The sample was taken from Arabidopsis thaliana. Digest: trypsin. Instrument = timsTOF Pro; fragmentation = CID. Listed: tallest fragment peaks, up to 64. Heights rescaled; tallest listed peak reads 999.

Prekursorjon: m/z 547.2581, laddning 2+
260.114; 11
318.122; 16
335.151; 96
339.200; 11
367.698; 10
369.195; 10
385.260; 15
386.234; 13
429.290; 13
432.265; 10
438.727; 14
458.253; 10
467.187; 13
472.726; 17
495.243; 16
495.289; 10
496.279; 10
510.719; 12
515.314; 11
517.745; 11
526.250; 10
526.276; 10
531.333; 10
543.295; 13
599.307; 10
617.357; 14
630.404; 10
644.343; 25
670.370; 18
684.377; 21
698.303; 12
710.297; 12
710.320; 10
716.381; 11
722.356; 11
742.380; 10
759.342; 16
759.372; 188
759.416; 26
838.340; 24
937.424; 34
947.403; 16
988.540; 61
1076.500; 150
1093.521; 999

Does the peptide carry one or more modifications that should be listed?
Yes, the peptide has carbamidomethylation on C8.

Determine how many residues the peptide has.
The peptide has 9 residues.

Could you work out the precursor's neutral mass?
It comes to 1092.502 Da, via (m/z − 1.00728) × 2.

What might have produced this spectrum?
RVEASTDC(+57.02)R (probable)

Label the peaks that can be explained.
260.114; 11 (n/a)
318.122; 16 (y2-NH3)
335.151; 96 (y2)
339.200; 11 (n/a)
367.698; 10 (n/a)
369.195; 10 (n/a)
385.260; 15 (n/a)
386.234; 13 (n/a)
429.290; 13 (n/a)
432.265; 10 (n/a)
438.727; 14 (n/a)
458.253; 10 (n/a)
467.187; 13 (n/a)
472.726; 17 (n/a)
495.243; 16 (n/a)
495.289; 10 (n/a)
496.279; 10 (n/a)
510.719; 12 (n/a)
515.314; 11 (n/a)
517.745; 11 (n/a)
526.250; 10 (n/a)
526.276; 10 (n/a)
531.333; 10 (n/a)
543.295; 13 (b5)
599.307; 10 (n/a)
617.357; 14 (n/a)
630.404; 10 (n/a)
644.343; 25 (b6)
670.370; 18 (n/a)
684.377; 21 (n/a)
698.303; 12 (n/a)
710.297; 12 (n/a)
710.320; 10 (n/a)
716.381; 11 (n/a)
722.356; 11 (n/a)
742.380; 10 (n/a)
759.342; 16 (n/a)
759.372; 188 (b7)
759.416; 26 (n/a)
838.340; 24 (y7)
937.424; 34 (y8)
947.403; 16 (n/a)
988.540; 61 (n/a)
1076.500; 150 (n/a)
1093.521; 999 (precursor)

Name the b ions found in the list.
b5, b6 and b7.

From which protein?
KH domain-containing protein At4g26480 (At4g26480, Q0WLR1), residues 190 to 198; number of other genes with the same peptide: 3.

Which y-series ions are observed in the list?
y2, y7 and y8.